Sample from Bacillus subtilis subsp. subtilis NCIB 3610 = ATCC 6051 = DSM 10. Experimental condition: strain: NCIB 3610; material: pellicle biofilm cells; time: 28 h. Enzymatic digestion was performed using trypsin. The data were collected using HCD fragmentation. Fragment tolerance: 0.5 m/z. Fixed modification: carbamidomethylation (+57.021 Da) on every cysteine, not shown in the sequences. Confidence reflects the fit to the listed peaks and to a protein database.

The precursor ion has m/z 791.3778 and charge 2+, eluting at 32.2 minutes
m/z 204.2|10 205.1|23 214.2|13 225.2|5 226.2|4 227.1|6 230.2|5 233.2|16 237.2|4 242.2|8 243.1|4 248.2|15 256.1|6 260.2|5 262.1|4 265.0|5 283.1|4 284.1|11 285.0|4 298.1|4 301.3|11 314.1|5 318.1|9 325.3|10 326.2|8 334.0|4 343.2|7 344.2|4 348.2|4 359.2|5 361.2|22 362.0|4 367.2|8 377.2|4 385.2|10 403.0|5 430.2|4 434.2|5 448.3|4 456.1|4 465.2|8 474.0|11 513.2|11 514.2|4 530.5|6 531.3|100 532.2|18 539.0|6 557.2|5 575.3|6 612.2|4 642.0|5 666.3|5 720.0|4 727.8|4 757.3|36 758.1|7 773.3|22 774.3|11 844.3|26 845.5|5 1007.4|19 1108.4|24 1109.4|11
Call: TMQLTYSPEPGETK [tentative]; TMQITYSPEPGETK [tentative]
Precursor neutral mass: 1580.741 Da
Identified fragments, taking the likeliest candidate: y2 = 248.2; y3 = 377.2; y4 = 434.2; y5 = 531.3; y7 = 757.3; y8 = 844.3; y9 = 1007.4; y10 = 1108.4; b2 = 233.2; b3 = 361.2; b4 = 474.0; b5 = 575.3; y2-18 = 230.2; y3-18 = 359.2; y5-18 = 513.2; b3-18 = 343.2; b4-18 = 456.1; b5-18 = 557.2; a2 = 205.1; y5 M+1 = 532.2; y7 M+1 = 758.1; y8 M+1 = 845.5; y10 M+1 = 1109.4